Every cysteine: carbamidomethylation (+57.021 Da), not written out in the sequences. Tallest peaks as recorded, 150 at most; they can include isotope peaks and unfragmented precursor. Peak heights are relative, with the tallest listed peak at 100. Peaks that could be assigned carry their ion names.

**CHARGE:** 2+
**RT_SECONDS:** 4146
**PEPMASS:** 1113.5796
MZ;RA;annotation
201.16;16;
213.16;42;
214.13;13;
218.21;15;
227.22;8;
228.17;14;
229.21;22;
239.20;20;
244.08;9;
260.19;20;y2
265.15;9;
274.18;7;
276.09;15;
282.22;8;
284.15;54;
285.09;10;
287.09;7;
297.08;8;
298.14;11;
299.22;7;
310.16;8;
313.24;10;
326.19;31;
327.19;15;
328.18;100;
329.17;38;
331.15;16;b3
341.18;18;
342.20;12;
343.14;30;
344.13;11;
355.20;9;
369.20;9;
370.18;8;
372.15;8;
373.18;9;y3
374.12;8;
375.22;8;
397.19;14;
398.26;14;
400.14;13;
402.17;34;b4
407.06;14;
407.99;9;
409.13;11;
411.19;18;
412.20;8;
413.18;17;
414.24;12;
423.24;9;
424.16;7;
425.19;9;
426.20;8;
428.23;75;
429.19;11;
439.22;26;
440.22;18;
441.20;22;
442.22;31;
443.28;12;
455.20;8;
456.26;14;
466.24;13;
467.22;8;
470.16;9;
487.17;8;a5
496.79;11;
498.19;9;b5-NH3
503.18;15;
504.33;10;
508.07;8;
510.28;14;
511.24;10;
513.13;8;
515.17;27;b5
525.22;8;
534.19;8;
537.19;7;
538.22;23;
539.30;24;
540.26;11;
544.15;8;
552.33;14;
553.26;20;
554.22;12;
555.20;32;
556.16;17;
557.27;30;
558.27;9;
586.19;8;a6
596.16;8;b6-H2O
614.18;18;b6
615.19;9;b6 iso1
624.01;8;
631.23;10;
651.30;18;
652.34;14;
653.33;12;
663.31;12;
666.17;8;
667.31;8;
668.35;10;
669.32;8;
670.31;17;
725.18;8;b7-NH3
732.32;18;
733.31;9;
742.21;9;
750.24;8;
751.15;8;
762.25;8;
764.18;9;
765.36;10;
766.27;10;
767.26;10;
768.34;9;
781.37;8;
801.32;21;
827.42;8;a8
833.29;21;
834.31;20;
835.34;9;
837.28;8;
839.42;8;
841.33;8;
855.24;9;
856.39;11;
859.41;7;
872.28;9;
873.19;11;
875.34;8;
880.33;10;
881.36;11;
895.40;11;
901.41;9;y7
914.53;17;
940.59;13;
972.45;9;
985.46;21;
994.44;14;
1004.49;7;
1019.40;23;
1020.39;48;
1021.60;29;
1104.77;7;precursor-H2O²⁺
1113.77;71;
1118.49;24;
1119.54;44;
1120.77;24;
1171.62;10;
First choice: DTNALVQIAGNVEHDFELLK
ID confidence: 0.90
Mods: none
Chemical formula: C98H156N26O33
Theoretical neutral mass: 2225.1328 Da
Precursor mass error: +5.3 ppm
Share of listed intensity explained: 9%
Cleavages seen: 7 of 19
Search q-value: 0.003
Protein match: UDP-glucose 6-dehydrogenase YwqF (ywqF, P96718)
Protein positions: 264-283
Species: Bacillus subtilis
Residues the ladder does not order: D1-N3, Q7-E13, H14-E17, L19-K20

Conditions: This one is from Bacillus subtilis subsp. subtilis NCIB 3610 = ATCC 6051 = DSM 10. The sample: strain: NCIB 3610; material: pellicle biofilm cells; time: 28 h. Protein digestion was performed with trypsin. Fragmentation was carried out by HCD. MS2 resolution: low (0.5 m/z tolerance).